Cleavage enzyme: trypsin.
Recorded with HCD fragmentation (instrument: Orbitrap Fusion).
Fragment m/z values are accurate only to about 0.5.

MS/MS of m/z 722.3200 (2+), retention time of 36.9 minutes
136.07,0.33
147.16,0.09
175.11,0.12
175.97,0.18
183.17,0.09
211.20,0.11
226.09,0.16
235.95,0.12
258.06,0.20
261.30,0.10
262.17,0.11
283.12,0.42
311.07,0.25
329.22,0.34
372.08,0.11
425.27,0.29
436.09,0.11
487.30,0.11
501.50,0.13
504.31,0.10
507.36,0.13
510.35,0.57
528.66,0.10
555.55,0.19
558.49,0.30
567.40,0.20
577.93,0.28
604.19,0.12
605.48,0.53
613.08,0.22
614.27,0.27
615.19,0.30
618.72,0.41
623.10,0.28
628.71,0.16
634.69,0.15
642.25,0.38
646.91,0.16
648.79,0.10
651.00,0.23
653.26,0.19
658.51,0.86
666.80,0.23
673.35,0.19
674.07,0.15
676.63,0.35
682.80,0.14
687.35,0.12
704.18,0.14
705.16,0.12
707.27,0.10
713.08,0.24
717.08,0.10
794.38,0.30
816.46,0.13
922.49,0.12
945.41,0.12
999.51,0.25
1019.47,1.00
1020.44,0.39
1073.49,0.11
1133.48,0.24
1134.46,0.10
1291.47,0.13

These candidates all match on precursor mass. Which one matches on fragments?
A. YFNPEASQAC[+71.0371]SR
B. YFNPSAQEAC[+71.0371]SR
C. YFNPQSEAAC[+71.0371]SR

C

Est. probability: 90%
Ions assigned: 1019.47 (y9), 510.35 (y9++), 283.12 (a2), 1020.44 (y9 13C), 794.38 (y7), 425.27 (b3), 311.07 (b2), 1133.48 (y10), 567.40 (y10++), 507.36 (y4), 922.49 (y8), 175.11 (y1), 262.17 (y2), 436.09 (y3), 504.31 (b4-H2O), 1134.46 (y10 13C), 707.27 (y6)